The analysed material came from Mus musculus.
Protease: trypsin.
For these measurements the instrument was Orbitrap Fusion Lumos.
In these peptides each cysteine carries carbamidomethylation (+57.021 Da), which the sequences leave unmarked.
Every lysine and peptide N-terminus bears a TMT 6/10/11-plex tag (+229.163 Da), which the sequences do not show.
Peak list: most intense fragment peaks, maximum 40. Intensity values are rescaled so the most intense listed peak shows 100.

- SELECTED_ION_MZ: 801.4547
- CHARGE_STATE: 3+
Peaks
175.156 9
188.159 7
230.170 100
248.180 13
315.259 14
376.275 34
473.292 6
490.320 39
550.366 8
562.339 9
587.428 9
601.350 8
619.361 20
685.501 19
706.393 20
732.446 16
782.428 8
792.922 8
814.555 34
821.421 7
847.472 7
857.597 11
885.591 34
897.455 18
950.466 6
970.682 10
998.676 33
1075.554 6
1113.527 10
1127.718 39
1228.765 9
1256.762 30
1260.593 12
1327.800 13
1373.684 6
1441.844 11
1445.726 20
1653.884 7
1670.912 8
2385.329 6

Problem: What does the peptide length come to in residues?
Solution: The peptide has 15 residues.

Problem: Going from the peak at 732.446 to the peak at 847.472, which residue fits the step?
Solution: The interval measures 115.026 and matches aspartate (D), residue mass 115.027.

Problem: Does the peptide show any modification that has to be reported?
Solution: Nope.

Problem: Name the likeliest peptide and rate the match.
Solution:
1. KVQALEEANNDLENK - 0.99

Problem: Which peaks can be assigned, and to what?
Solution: 230.17 -> intact tag | 376.28 -> y1 | 473.29 -> y2-NH3 | 490.32 -> y2 | 587.43 -> b1 | 601.35 -> y3-H2O | 619.36 -> y3 | 732.45 -> y4 | 814.56 -> b3 | 847.47 -> y5 | 857.60 -> a4 | 885.59 -> b4 | 970.68 -> a5 | 998.68 -> b5 | 1075.55 -> y7 | 1127.72 -> b6 | 1228.77 -> a7 | 1256.76 -> b7 | 1327.80 -> b8 | 1441.84 -> b9 | 1653.88 -> b11-NH3 | 1670.91 -> b11

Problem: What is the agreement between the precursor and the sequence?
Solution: The calculated m/z equals 801.4547; accordingly, the error equals +0.1 ppm.

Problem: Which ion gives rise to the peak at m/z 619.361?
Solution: That's y3 at m/z 619.361, in other words the last 3 residues (ENK), charge 1+.

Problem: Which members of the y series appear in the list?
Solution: y1, y2, y3, y4, y5 and y7.